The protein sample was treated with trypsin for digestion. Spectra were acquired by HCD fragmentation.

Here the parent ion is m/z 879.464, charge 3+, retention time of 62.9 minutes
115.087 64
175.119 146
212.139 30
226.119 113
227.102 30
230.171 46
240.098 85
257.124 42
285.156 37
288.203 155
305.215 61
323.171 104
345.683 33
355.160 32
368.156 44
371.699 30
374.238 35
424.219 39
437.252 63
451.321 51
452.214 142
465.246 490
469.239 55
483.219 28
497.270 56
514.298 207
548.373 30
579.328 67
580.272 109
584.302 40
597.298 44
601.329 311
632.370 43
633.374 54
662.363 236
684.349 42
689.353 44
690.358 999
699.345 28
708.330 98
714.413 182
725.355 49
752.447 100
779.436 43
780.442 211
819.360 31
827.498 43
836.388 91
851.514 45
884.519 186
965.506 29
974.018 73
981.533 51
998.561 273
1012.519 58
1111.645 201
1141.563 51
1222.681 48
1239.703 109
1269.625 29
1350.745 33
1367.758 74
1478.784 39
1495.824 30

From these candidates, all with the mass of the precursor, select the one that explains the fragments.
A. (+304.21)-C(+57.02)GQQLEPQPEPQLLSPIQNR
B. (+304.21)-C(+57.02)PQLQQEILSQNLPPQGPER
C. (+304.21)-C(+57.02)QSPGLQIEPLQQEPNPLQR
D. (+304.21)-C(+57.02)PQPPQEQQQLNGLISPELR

It's D: (+304.21)-C(+57.02)PQPPQEQQQLNGLISPELR. A count of matched b and y ions gives 2 for A, 4 for B, 2 for C and 18 for D.

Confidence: 99%
Peak assignments: 175.12: y1, 288.20: y2, 514.30: y4, 601.33: y5, 714.41: y6, 827.50: y7, 884.52: y8, 998.56: y9, 1111.65: y10, 1239.70: y11, 1367.76: y12, 1495.82: y13, 974.02: y17++, 465.25: b1, 690.36: b3, 1012.52: b6, 1141.56: b7, 1269.63: b8, 497.27: y4-NH3, 584.30: y5-NH3, 981.53: y9-NH3, 1222.68: y11-NH3, 1350.75: y12-NH3, 1478.78: y13-NH3, 965.51: y17-NH3++, 437.25: a1, 662.36: a3, 226.12: int(PQ), 227.10: int(PE), 257.12: int(QQ), 285.16: int(LNG), 323.17: int(PQP), 355.16: int(PQE), 452.21: int(PPQE), 483.22: int(PQEQ), 580.27: int(PPQEQ), 708.33: int(PPQEQQ), 305.22: tag ion